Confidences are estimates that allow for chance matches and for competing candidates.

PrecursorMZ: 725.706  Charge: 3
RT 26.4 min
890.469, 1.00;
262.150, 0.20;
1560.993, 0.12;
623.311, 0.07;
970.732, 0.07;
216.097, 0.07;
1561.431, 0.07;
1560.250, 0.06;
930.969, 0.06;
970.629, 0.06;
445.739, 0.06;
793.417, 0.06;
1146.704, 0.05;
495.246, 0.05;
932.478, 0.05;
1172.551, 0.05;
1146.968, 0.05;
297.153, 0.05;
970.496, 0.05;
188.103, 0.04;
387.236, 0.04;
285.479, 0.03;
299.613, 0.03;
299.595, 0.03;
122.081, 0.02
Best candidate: NTVTEQEKQNLPGLFVDSR
Assignment confidence: 90%
Formula: C93H151N27O33 | Calculated mass: 2174.0968 Da | Share of listed intensity explained: 67% | From protein: Vacuolar ATP synthase subunit H (SS50377_14227, V6LXY0) | Precursor neutral mass: 2174.096 Da
Marked peaks:
a2	188.10
b2	216.10
y2	262.15
b3-H2O	297.15
y8^2	445.74
y5	623.31
y7	793.42
y8	890.47
y16^2	930.97
b10	1172.55

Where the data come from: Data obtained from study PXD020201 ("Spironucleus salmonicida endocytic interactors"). The material is from Spironucleus salmonicida. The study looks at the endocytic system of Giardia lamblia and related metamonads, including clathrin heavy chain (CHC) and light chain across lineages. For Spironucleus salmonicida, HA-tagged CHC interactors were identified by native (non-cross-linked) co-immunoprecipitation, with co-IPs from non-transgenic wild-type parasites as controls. Native anti-HA co-immunoprecipitation from wild-type and HA-CHC transgenic S. salmonicida trophozoites without cross-linking; SDS-PAGE, Instant blue staining, in-gel trypsin digestion; label-free LC-MS/MS on Orbitrap Fusion Lumos; Scaffold spectral-count filtering. Recorded for this sample: extract: native anti-HA co-immunoprecipitation eluate. Digestion was done with trypsin. MS used: Orbitrap Fusion Lumos.